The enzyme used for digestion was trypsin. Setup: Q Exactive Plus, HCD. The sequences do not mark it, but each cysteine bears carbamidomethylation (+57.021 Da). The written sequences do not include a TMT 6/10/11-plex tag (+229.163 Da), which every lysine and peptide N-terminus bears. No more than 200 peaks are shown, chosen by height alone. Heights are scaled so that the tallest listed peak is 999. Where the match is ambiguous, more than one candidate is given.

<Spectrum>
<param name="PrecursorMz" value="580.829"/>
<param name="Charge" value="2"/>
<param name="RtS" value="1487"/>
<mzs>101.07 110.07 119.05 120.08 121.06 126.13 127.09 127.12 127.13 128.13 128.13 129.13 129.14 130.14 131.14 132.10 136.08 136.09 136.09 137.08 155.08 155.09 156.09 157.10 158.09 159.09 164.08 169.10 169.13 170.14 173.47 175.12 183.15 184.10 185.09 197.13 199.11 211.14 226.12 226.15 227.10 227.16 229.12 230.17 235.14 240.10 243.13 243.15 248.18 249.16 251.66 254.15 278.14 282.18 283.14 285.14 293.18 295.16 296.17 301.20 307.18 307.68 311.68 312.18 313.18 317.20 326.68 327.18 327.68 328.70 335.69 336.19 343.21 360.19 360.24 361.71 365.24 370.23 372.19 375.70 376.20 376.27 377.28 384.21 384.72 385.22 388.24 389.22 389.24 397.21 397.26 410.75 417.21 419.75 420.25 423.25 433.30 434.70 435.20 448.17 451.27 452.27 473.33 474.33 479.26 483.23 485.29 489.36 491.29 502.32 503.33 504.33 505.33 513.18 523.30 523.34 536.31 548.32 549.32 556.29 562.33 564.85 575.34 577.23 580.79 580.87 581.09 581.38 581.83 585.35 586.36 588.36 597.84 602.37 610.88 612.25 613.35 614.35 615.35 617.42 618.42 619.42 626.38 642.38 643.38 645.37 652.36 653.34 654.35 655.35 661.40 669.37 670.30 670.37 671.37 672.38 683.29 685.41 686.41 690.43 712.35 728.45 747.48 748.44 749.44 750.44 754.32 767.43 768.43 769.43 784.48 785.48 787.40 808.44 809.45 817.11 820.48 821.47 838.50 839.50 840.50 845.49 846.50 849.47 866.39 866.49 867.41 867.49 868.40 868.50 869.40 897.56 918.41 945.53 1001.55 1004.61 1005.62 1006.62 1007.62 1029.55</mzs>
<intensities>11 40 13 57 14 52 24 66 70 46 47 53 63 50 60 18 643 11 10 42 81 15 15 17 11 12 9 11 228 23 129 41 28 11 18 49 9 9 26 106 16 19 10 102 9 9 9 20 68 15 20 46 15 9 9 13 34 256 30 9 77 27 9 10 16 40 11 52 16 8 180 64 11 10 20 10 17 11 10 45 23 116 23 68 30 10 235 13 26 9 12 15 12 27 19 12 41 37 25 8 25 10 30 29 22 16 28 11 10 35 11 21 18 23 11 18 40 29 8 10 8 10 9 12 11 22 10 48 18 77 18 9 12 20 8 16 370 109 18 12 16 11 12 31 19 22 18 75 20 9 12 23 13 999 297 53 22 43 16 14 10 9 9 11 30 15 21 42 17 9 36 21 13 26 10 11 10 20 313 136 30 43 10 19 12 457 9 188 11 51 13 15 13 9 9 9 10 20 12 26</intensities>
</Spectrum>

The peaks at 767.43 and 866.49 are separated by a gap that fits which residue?
Spacing 99.06 -> valine (V), residue mass 99.07.

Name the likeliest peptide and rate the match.
SAPQGPVYL
Est. probability: 0.99
Alternative assignments: nothing close

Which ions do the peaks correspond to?
132.10: y1, 295.16: y2, 491.29: y4, 317.20: b1, 388.24: b2, 485.29: b3, 613.35: b4, 670.37: b5, 767.43: b6, 866.49: b7, 1029.55: b8, 370.23: b2-H2O, 652.36: b5-H2O, 653.34: b5-NH3, 849.47: b7-NH3, 360.24: a2, 585.35: a4, 642.38: a5, 838.50: a7, 1001.55: a8, 127.09: int(GP-CO), 155.08: int(GP), 169.10: int(AP), 169.13: int(PV-CO), 197.13: int(PV), 226.12: int(PQ), 254.15: int(GPV), 283.14: int(PQG), 360.19: int(PVY), 417.21: int(GPVY), 479.26: int(PQGPV), 101.07: imm. Q, 136.08: imm. Y, 230.17: cleaved tag, 126.13: tag reporter, 127.12: tag reporter, 127.13: tag reporter, 128.13: tag reporter, 128.13: tag reporter, 129.13: tag reporter, 129.14: tag reporter, 130.14: tag reporter, 131.14: tag reporter, 137.08: imm. Y isotope, 156.09: int(GP) isotope, 170.14: int(PV-CO) isotope, 296.17: y2 isotope, 389.24: b2 isotope, 586.36: a4 isotope, 614.35: b4 isotope, 615.35: b4 2nd isotope, 643.38: a5 isotope, 654.35: b5-NH3 isotope, 655.35: b5-NH3 2nd isotope, 671.37: b5 isotope, 672.38: b5 2nd isotope, 768.43: b6 isotope, 769.43: b6 2nd isotope, 839.50: a7 isotope, 840.50: a7 2nd isotope, 867.49: b7 isotope, 868.50: b7 2nd isotope